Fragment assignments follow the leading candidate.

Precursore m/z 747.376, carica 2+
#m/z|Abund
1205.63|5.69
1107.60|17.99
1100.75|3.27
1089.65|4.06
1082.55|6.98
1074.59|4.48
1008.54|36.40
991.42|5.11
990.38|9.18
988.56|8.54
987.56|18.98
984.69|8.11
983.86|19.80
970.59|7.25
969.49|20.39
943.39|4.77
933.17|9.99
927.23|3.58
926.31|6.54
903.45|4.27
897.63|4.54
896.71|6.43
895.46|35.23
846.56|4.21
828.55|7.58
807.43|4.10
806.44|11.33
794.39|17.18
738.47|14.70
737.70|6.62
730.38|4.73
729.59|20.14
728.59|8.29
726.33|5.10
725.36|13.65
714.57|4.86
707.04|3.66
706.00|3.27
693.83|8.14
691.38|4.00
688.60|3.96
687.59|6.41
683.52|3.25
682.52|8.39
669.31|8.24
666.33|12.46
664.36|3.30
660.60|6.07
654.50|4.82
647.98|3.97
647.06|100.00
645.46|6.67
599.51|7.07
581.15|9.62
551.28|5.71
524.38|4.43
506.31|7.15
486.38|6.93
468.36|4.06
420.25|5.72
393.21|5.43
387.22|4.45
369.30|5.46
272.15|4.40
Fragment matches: 420.25 y3 +MNR | 551.28 y4 +M | 666.33 y5 +D | 794.39 y6 +Q | 895.46 y7 +T | 1008.54 y8 +L | 1107.60 y9 +V | 654.50 y11^2+ +SI | 387.22 b4 | 486.38 b5 +V | 599.51 b6 +L | 828.55 b8 +TQ | 1074.59 b10 +DM | 1205.63 b11 +M | 272.15 y2-NH3 | 1089.65 y9-H2O | 369.30 b4-H2O | 468.36 b5-H2O | 682.52 b7-H2O | 738.47 precursor-H2O^2+ | 683.52 b7-H2O isotope
Best hit: VSSIVLTQDMMNR, very strong, 99%
PTMs: none
Chemical formula: C61H108N18O21S2
Backbone bonds with an ion: 9 of 12
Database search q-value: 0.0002
Order taken from the database: V1-S2, S3-I4, N12-R13

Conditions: Taxonomy: Clostridioides difficile 630. Recorded for this sample: strain: 630Δerm; material: cells; extract: cytosolic protein fraction; medium: brain heart infusion (BHI) complex medium; time: late exponential phase; internal standard: 15N-labelled cells grown on 15N-CDCM. Peptides were produced with trypsin as the protease. The fragmentation method was CID, and the measurements were made on LTQ Orbitrap Velos. Fragment m/z values are accurate only to about 0.5.